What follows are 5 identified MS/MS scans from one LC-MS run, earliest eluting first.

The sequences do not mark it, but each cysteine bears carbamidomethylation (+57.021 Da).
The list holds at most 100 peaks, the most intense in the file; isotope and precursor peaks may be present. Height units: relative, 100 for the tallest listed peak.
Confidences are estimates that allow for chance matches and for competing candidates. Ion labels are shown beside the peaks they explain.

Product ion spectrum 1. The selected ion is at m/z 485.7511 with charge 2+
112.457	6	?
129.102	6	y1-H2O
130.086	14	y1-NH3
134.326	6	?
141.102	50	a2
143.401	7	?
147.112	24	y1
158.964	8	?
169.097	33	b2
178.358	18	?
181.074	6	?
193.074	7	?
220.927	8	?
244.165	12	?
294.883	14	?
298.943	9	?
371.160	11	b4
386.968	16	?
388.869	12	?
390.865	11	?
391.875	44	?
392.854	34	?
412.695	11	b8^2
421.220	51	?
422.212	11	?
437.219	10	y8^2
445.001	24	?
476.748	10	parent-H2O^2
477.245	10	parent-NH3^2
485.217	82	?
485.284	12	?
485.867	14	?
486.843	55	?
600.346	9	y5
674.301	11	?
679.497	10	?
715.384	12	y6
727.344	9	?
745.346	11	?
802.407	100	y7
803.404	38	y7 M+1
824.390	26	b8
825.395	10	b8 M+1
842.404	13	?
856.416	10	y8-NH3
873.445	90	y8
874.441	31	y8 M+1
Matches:
1) PASDRPAEK: high, 99%
From protein: RNA-binding protein Hfq (hfq, Q9KV11) | Location: 76-84 | Protein's organism: Vibrio cholerae | Observed mass: 969.488 Da

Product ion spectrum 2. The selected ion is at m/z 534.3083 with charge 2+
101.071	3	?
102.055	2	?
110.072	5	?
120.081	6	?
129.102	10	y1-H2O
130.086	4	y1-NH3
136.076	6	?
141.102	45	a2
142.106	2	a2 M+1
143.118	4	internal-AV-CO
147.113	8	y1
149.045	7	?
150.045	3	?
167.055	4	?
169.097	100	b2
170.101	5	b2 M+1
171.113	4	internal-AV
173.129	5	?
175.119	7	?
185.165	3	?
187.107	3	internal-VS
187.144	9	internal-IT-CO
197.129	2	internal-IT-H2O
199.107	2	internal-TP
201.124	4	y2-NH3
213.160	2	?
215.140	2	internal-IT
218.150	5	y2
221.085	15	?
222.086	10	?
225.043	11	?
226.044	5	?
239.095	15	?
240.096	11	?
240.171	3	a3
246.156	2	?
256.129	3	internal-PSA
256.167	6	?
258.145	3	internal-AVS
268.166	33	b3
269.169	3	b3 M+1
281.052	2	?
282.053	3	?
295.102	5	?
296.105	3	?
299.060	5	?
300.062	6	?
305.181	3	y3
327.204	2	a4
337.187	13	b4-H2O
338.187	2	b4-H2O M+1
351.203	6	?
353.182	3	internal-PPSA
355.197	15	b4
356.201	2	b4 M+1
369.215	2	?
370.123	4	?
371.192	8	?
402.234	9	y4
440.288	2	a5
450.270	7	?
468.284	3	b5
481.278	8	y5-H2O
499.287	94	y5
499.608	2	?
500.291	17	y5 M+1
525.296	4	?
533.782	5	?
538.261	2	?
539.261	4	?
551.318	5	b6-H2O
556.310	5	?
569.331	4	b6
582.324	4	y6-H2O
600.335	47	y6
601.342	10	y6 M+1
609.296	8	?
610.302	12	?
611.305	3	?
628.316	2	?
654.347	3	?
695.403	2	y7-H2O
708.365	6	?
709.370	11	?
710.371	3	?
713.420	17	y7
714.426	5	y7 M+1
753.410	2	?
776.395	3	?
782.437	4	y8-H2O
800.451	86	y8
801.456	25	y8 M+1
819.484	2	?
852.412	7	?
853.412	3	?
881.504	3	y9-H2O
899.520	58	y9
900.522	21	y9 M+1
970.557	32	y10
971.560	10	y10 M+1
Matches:
1) PAVSITPPSAK: high, 99%
From protein: DamX-related protein (VC_A0573, Q9KM16) | Location: 86-96 | Protein's organism: Vibrio cholerae | Observed mass: 1066.602 Da

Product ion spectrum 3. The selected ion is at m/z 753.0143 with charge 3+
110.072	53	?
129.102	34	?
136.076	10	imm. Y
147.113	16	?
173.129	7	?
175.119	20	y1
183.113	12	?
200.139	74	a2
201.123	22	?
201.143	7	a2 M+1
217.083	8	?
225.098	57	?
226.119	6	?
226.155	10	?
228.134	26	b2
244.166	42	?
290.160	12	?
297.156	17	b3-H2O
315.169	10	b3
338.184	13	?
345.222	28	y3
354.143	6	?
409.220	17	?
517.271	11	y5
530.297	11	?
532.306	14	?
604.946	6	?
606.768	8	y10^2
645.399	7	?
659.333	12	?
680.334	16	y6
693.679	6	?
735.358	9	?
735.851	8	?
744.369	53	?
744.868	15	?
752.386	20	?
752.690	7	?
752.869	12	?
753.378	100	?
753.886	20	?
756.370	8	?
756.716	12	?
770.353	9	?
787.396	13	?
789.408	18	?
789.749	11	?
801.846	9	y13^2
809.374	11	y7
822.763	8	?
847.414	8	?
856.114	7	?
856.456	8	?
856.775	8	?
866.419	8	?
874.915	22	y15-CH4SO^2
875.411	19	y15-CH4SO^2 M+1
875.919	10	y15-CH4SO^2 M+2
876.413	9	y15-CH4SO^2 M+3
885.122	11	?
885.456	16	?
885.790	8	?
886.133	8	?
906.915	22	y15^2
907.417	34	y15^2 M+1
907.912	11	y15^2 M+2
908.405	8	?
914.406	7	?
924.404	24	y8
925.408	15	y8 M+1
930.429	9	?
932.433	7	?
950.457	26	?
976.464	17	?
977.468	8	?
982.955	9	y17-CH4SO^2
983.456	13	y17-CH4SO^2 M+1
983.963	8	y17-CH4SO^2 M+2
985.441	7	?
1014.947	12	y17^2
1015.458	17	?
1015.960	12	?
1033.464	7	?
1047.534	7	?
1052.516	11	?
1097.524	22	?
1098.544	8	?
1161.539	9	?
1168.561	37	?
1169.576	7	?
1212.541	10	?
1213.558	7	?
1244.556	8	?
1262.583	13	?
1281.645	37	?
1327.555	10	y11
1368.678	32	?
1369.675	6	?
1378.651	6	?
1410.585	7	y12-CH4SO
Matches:
1) NLSEPIKM[+15.9949]DCKDEYGDVAR with an M+1 precursor: high, 99%
From protein: Methyl-accepting chemotaxis protein (VC_2439, Q9KPD3) | Location: 124-142 | Protein's organism: Vibrio cholerae | Observed mass: 2256.021 Da (M+1 peak)

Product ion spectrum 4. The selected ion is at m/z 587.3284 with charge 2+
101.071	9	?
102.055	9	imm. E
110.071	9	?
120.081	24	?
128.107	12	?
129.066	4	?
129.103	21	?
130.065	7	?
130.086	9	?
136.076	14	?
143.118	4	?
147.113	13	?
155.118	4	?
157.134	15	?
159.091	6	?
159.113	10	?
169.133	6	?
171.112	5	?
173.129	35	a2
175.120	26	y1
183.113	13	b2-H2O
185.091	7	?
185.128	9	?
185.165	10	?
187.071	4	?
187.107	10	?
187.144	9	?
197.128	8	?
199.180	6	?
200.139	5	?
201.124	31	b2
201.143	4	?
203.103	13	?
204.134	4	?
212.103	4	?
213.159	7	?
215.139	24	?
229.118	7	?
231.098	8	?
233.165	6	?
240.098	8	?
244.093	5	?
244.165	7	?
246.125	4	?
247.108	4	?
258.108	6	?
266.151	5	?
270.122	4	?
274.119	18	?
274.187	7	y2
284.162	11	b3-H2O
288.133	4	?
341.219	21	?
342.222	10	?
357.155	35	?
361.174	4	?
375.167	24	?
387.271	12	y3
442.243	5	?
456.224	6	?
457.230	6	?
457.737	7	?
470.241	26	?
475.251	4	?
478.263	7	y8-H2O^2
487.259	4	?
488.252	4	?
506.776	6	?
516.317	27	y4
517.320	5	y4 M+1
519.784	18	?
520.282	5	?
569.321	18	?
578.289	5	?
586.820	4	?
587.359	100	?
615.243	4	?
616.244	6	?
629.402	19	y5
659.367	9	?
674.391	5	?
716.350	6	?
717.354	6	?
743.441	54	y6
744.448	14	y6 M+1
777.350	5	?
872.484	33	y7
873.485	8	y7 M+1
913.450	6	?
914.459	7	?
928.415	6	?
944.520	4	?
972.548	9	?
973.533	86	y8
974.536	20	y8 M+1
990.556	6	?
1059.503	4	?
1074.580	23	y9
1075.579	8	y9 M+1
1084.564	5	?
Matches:
1) VTTQ[+0.9840]NLEIVR: high, 98%
From protein: Large ribosomal subunit protein uL3 (rplC, Q9KNY4) | Location: 170-179 | Protein's organism: Vibrio cholerae | Observed mass: 1172.642 Da

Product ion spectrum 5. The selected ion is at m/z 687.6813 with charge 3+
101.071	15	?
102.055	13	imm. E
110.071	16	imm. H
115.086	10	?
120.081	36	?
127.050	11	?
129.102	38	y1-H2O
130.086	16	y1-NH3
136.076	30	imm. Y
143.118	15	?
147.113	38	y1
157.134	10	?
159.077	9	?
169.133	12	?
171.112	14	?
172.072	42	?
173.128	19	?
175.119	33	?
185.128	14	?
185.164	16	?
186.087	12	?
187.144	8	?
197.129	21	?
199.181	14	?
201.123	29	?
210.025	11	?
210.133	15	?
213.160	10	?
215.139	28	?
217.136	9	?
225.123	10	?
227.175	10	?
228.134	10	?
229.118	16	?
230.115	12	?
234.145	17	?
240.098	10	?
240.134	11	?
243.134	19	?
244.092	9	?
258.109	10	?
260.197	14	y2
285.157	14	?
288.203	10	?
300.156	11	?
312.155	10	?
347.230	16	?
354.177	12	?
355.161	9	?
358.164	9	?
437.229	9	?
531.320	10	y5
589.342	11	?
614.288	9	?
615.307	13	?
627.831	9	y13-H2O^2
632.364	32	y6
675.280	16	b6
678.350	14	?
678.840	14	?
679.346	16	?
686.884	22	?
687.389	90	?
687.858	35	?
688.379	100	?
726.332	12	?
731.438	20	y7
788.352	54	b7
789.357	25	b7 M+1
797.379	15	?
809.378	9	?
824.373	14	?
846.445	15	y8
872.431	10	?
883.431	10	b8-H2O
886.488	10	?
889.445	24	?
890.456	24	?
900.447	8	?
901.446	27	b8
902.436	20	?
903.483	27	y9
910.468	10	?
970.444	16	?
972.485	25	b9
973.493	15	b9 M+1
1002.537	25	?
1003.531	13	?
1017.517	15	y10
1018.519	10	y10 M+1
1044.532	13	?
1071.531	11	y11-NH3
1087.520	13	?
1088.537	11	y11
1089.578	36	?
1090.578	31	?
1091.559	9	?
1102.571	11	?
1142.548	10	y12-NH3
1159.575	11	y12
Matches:
1) TTGHYDLIAANGDVTAAEIK with an M+1 precursor: high, 98%
From protein: ParA family protein (VC_2773, Q9KNG6) | Location: 78-97 | Protein's organism: Vibrio cholerae | Observed mass: 2060.022 Da (M+1 peak)

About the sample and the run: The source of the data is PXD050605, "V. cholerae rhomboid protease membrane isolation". Sample: Vibrio cholerae O1 biovar El Tor str. N16961. Recorded for this sample: strain: N16961; material: membrane fraction; fraction: gel band 10. Protease used: trypsin. Instrument: Orbitrap Fusion Lumos.